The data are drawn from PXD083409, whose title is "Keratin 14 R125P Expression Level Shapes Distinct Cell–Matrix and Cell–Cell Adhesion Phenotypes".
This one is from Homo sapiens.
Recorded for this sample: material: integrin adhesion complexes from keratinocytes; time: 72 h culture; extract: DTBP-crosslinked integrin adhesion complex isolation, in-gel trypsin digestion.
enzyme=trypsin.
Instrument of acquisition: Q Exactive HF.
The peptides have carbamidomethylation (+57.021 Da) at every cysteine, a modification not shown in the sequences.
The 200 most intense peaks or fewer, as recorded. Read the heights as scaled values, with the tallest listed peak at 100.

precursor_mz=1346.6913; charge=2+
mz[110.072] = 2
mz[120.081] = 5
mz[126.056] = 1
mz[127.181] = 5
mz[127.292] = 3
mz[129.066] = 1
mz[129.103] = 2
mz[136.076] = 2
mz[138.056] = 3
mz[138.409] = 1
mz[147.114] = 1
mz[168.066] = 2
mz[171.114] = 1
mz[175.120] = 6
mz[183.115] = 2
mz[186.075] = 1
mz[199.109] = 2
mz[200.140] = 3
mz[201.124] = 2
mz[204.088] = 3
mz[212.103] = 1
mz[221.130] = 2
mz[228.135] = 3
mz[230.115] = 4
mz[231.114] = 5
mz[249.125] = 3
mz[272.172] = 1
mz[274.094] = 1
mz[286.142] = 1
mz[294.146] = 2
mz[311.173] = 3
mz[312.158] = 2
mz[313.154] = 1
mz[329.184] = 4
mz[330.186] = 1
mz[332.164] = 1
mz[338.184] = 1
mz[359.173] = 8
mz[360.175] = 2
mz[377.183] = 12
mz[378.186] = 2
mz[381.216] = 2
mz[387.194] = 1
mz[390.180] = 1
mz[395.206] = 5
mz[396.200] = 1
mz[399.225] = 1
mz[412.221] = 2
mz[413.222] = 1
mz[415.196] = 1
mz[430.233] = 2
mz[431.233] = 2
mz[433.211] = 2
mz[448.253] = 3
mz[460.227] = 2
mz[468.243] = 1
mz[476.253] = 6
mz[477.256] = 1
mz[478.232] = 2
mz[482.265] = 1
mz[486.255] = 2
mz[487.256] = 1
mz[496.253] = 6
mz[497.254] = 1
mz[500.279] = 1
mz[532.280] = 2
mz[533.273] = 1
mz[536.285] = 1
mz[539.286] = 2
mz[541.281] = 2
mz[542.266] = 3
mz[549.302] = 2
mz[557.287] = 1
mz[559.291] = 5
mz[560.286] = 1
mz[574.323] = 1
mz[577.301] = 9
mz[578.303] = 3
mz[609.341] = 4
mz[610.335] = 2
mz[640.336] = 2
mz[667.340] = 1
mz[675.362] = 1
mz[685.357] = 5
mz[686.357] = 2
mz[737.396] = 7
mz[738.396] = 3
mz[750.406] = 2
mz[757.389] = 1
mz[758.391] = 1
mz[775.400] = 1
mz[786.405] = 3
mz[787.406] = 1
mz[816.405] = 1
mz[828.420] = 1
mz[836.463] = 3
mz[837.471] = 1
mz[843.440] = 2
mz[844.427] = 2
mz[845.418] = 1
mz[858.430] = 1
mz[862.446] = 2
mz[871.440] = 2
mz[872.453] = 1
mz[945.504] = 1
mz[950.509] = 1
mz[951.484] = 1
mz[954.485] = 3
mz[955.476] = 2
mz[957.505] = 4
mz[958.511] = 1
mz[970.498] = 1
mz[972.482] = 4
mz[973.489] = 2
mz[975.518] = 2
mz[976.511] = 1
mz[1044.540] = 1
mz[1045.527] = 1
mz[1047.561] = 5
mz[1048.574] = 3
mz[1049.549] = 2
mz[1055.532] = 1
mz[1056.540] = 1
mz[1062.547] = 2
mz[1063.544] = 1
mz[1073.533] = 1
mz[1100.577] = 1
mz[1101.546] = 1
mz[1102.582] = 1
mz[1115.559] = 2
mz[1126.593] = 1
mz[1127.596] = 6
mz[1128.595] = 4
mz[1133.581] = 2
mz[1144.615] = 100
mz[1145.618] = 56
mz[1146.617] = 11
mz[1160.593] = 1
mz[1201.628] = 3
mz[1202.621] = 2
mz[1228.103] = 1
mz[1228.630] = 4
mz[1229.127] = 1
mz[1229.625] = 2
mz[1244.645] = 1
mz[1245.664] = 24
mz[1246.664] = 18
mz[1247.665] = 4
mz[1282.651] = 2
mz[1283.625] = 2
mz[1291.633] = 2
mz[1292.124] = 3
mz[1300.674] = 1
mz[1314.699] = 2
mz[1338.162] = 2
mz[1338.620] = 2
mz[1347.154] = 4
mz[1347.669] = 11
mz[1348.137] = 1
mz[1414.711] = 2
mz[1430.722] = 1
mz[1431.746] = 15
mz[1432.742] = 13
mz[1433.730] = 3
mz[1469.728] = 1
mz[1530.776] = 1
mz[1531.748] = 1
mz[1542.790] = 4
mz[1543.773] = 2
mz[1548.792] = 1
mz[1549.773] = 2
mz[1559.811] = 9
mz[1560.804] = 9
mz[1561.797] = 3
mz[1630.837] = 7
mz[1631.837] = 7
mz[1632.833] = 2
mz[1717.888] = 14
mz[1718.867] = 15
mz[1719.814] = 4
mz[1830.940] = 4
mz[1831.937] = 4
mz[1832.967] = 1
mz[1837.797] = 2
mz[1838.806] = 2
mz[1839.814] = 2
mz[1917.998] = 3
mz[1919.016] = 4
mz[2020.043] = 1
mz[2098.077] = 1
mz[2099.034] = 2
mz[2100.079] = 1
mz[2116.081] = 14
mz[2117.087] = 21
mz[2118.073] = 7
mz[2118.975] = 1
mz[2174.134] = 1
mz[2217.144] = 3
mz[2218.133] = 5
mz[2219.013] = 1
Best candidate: FTQVTPTSLSAQWTPPNVQLTGYR
ID confidence: confident
Mods: none
Formula: C122H186N32O37
Monoisotopic mass: 2691.3657 Da
Error: +0.9 ppm
Matched intensity: 72%
Bond coverage: 21 of 23
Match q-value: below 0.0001
Source protein: Fibronectin (FN1, P02751)
Organism: Homo sapiens
Annotation: 120.08 imm(F), 136.08 imm(Y), 171.11 TP-CO internal, 175.12 y(1), 183.12 VT-H2O internal, 199.11 TP internal, 200.14 QV-CO internal, 201.12 VT internal, 212.10 PN internal, 221.13 a(2), 228.14 QV internal, 230.12 TQ internal, 231.11 b(2)-H2O, 249.13 b(2), 286.14 PTS internal, 311.17 PNV internal, 329.18 TQV internal, 330.19 TQV internal isotope, 338.18 y(2), 359.17 b(3)-H2O, 360.18 b(3)-H2O isotope, 377.18 b(3), 378.19 b(3) isotope, 395.21 y(3), 399.23 VTPT internal, 430.23 TQVT internal, 476.25 b(4), 477.26 b(4) isotope, 486.26 PTSLS internal, 496.25 y(4), 497.25 y(4) isotope, 536.29 PPNVQ internal, 549.30 a(5), 559.29 b(5)-H2O, 577.30 b(5), 578.30 b(5) isotope, 609.34 y(5), 737.40 y(6), 738.40 y(6) isotope, 757.39 b(7)-H2O, 758.39 b(7)-H2O isotope, 775.40 b(7), 836.46 y(7), 837.47 y(7) isotope, 844.43 b(8)-H2O, 845.42 b(8)-NH3, 862.45 b(8), 950.51 y(8), 957.51 b(9)-H2O, 958.51 b(9)-H2O isotope, 975.52 b(9), 1044.54 b(10)-H2O, 1045.53 b(10)-NH3, 1047.56 y(9), 1049.55 y(19)-H2O++, 1062.55 b(10), 1063.54 b(10) isotope, 1100.58 y(20)-NH3++, 1126.59 y(10)-H2O, 1127.60 y(10)-NH3, 1128.60 y(10)-NH3 isotope, 1133.58 b(11), 1144.62 y(10), 1145.62 y(10) isotope, 1146.62 y(10) 2nd isotope, 1228.63 y(11)-NH3, 1229.63 y(11)-NH3 isotope, 1245.66 y(11), 1246.66 y(11) isotope, 1247.67 y(11) 2nd isotope, 1414.71 y(12)-NH3, 1430.72 b(13)-NH3, 1431.75 y(12), 1432.74 y(12) isotope, 1530.78 b(14)-H2O, 1531.75 b(14)-NH3, 1542.79 y(13)-NH3, 1548.79 b(14), 1559.81 y(13), 1560.80 y(13) isotope, 1561.80 y(13) 2nd isotope, 1630.84 y(14), 1631.84 y(14) isotope, 1632.83 y(14) 2nd isotope, 1717.89 y(15), 1830.94 y(16), 1831.94 y(16) isotope, 1918.00 y(17), 1919.02 y(17) isotope, 2098.08 y(19)-H2O, 2099.03 y(19)-NH3, 2116.08 y(19), 2117.09 y(19) isotope, 2217.14 y(20), 2218.13 y(20) isotope